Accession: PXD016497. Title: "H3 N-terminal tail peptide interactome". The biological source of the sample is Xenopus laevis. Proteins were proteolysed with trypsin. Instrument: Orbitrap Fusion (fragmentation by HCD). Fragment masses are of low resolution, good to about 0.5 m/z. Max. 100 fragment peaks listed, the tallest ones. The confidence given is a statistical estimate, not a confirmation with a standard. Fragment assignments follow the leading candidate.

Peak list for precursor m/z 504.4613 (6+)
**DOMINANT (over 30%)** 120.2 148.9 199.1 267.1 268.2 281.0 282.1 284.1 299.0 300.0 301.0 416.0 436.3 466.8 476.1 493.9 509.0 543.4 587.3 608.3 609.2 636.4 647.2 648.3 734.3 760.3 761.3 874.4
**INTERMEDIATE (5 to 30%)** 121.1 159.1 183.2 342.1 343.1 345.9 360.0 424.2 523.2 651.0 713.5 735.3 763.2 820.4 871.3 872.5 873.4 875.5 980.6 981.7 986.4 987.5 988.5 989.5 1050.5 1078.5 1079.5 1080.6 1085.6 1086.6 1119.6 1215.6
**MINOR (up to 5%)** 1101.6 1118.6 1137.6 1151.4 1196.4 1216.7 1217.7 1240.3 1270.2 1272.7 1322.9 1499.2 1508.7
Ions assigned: y3++ +IGK = 159.1 | y5+ +NR = 587.3 | y6+ +F = 734.3 | y7++ +H = 436.3 | y8+ +D = 986.4 | y8++ = 493.9 | y9+ +V = 1085.6 | y9++ = 543.4 | y11++ +SV = 636.4 | b10+ = 1078.5 | b11+ +H = 1215.6 | b11++ = 608.3 | b13++ +PL = 713.5 | b13+++ = 476.1 | b14++ +V = 763.2 | b14+++ = 509.0 | a2+ = 199.1 | a10+ = 1050.5 | y7+ or y23+++ = 871.3 | imm F = 120.2 | b11+ isotope = 1216.7
Best candidate: PELAVDRVVVHPLVLLSVVDHFNRIGK (0.90)
Modified residues: none | Formula: C139H229N39O36 | Calculated mass: 3020.7287 Da | Error: -1.5 ppm | Bond coverage: 11 of 26 | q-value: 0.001